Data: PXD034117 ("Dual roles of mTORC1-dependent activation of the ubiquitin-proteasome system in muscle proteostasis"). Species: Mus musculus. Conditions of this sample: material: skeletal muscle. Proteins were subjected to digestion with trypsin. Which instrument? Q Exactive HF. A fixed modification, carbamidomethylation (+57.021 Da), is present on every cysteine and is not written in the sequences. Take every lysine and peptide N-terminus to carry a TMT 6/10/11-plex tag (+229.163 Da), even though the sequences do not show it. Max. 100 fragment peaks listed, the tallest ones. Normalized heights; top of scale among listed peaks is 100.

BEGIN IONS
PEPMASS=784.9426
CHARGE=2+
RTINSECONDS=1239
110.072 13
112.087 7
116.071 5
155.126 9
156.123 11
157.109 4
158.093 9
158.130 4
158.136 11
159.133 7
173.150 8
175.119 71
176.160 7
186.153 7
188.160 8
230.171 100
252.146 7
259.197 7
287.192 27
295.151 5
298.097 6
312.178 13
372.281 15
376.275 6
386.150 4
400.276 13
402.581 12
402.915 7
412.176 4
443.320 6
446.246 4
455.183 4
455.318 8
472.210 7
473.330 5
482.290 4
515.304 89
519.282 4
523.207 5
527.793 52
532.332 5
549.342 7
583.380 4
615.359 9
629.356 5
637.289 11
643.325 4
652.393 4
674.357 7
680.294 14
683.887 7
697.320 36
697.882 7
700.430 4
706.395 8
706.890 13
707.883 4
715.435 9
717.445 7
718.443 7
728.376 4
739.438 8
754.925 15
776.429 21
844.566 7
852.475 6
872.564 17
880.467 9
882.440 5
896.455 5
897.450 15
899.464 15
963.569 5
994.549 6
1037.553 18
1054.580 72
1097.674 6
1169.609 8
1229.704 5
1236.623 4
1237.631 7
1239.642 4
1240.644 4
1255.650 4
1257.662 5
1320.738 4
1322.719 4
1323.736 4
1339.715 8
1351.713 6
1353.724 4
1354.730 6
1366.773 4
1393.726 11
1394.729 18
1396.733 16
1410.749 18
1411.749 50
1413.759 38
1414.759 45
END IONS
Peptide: GIDKPQCHR
Match probability: 0.99
Runners-up: none
PTMs: only the fixed ones
Formula: C61[13C]8H115N19[15N]2O18S
Calculated monoisotopic mass: 1567.8659 Da
Precursor mass error: +3.0 ppm
Explained intensity: 54%
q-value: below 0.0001
Source protein: Laminin subunit beta-2 (Lamb2, Q61292)
Position in protein: 1150-1158
Taxon: Mus musculus
Neutral mass: 1567.871 Da
Order not shown by the fragments: P5-Q6
Ions assigned:
ion	m/z
imm. H	110.072
imm. R-NH3	112.087
y1-H2O+	157.109
y1-NH3+	158.093
y1+	175.119
cleaved tag	230.171
a1+	259.197
b1+	287.192
y2-NH3+	295.151
internal-CH	298.097
y2+	312.178
a2+	372.281
internal-PQC	386.150
b2+	400.276
y3-NH3+	455.183
internal-KP	455.318
y3+	472.210
b3+	515.304
y6-NH3++	519.282
internal-PQCH	523.207
y6++	527.793
b6++	549.342
internal-KPQ	583.380
b7++	629.356
y5-NH3+	680.294
y5+	697.320
b8++	697.882
precursor-NH3++	776.429
a4+	844.566
b4+	872.564
y6-NH3+	1037.553
y6+	1054.580
b6+	1097.674
y7+	1169.609